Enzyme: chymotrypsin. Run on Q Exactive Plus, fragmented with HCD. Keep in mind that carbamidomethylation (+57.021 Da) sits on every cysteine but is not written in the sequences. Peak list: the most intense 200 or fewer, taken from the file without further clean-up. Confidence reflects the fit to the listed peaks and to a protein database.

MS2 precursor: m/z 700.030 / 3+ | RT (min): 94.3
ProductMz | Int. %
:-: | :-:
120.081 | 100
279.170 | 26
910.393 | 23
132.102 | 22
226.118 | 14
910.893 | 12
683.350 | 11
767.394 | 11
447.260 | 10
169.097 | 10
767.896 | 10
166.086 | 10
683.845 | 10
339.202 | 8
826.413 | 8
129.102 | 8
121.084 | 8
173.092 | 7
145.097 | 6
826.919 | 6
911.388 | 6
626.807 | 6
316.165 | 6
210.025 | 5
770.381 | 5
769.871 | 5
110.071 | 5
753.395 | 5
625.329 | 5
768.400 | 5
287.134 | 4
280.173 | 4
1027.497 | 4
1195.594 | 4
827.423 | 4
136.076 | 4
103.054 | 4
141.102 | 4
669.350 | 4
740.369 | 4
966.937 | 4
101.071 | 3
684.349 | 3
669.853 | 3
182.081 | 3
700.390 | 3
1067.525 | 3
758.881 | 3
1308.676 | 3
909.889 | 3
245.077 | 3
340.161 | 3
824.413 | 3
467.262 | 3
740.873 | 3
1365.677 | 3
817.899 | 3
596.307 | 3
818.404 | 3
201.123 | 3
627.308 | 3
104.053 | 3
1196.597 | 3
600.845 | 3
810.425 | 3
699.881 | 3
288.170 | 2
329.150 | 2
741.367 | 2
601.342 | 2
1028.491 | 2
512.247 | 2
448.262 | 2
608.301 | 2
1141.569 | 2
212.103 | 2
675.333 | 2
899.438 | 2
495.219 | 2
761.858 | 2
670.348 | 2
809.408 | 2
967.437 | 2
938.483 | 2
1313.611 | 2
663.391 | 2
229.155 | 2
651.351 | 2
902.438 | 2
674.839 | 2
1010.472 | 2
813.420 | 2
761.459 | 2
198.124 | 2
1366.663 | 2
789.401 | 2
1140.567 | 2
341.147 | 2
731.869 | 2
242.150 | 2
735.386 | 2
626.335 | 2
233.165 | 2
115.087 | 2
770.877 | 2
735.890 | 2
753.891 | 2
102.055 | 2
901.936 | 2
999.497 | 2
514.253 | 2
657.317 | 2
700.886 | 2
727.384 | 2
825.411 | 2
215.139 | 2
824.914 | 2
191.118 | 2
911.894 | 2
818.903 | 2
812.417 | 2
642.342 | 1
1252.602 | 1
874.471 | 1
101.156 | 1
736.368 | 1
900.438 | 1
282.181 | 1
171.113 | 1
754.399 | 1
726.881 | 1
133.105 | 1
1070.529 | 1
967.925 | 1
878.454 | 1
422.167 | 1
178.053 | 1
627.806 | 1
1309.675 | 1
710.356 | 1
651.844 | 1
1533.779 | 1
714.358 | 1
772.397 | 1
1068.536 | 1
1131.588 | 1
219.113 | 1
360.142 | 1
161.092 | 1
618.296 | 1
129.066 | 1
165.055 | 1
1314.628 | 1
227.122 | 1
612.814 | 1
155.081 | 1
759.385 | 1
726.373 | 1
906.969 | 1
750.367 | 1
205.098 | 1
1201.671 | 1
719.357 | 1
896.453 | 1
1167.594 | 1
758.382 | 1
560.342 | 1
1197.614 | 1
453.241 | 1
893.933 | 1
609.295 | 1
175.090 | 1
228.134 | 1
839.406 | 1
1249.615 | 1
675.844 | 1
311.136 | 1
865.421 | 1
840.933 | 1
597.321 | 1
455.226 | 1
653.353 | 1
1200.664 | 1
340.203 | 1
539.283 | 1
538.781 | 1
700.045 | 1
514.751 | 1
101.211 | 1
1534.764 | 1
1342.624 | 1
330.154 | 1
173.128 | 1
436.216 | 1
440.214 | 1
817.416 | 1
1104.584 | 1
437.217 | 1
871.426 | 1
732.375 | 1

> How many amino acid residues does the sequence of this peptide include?
Number of residues: 18.

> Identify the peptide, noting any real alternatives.
TANPQLQEQM[Oxidation]RPQLPAFL
Estimated confidence: very high

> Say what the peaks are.
101.071 -> Imm-Q, 102.055 -> Imm-E, 104.053 -> Imm-M, 120.081 -> Imm-F, 121.084 -> Imm-F isotope, 132.102 -> y1+, 133.105 -> y1+ isotope, 141.102 -> internal PA-CO, 145.097 -> a2+, 155.081 -> b2-H2O+, 169.097 -> internal PA, 173.092 -> b2+, 191.118 -> internal AF-CO, 198.124 -> internal PQ-CO, 212.103 -> internal NP, 219.113 -> internal AF, 226.118 -> internal PQ, 227.122 -> internal PQ isotope, 242.150 -> internal QL, 279.170 -> y2+, 280.173 -> y2+ isotope, 282.181 -> internal LPA, 287.134 -> b3+, 316.165 -> internal PAF, 339.202 -> internal PQL, 340.161 -> internal NPQ, 340.203 -> internal PQL isotope, 447.260 -> y4+, 448.262 -> y4+ isotope, 467.262 -> internal PQLQ, 495.219 -> b5-NH3+, 512.247 -> b5+, 560.342 -> y5+, 596.307 -> internal PQLQE, 608.301 -> b6-NH3+, 625.329 -> b6+, 626.335 -> b6+ isotope, 657.317 -> b11++, 736.368 -> b7-NH3+, 753.395 -> b7+, 754.399 -> b7+ isotope, 769.871 -> b13++, 817.416 -> b14-H2O++, 817.899 -> b14-NH3++, 818.404 -> b14-NH3++ isotope, 818.903 -> b14-NH3++ 2nd isotope, 826.413 -> b14++, 826.919 -> b14++ isotope, 827.423 -> b14++ 2nd isotope

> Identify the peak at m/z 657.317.
m/z 657.317 is b11++: the first 11 residues (TANPQLQEQMR), charge 2+.

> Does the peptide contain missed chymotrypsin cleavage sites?
No cut occurred after L6 and F17, so the count is 2.